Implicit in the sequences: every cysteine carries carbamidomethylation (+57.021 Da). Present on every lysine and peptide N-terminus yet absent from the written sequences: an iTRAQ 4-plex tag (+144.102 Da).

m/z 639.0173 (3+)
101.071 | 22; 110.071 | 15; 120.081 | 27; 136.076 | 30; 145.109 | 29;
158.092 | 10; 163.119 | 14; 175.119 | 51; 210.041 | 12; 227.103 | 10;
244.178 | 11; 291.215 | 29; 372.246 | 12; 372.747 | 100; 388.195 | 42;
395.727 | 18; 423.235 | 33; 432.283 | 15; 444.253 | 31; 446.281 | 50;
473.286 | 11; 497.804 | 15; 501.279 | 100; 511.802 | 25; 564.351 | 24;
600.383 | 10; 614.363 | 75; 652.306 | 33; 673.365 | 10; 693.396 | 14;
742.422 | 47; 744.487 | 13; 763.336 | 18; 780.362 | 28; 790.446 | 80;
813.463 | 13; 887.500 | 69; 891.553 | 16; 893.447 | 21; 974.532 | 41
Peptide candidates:
1) VIKDFMIQGGDFTR (0.99)
Elemental formula: C81[13C]6H139N21[15N]2O23S
Error: +1.2 ppm
Cleavages seen: 8 of 13
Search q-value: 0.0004
Source protein: Peptidyl-prolyl cis-trans isomerase B (Ppib, P24369)
Protein positions: 96-109
Organism: Mus musculus
Observed mass: 1914.030 Da
Peak labels: 101.07 -> Imm-Q, 120.08 -> Imm-F, 145.11 -> tag ion, 158.09 -> y1-NH3, 175.12 -> y1, 244.18 -> b1, 372.75 -> b4++, 423.24 -> y3, 446.28 -> b5++, 511.80 -> b6++, 652.31 -> y6, 744.49 -> b4, 763.34 -> y7-NH3, 780.36 -> y7, 891.55 -> b5, 893.45 -> y8
Likely interfering peptide: NELLQAQSPPELYLR/3 at m/z 639.02, with 388.20 -> b2, 501.28 -> b3, 564.35 -> y4, 614.36 -> b4, 693.40 -> y5, 742.42 -> b5, 790.45 -> y6, 813.46 -> b6, 887.50 -> y7, 974.53 -> y8

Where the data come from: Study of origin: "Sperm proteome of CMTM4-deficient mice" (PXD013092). The biological material was derived from Mus musculus. Conditions of this sample: material: sperm; itraq mix: Cmtm4 knockout and wild type. Digestion was done with trypsin. Which instrument? Q Exactive.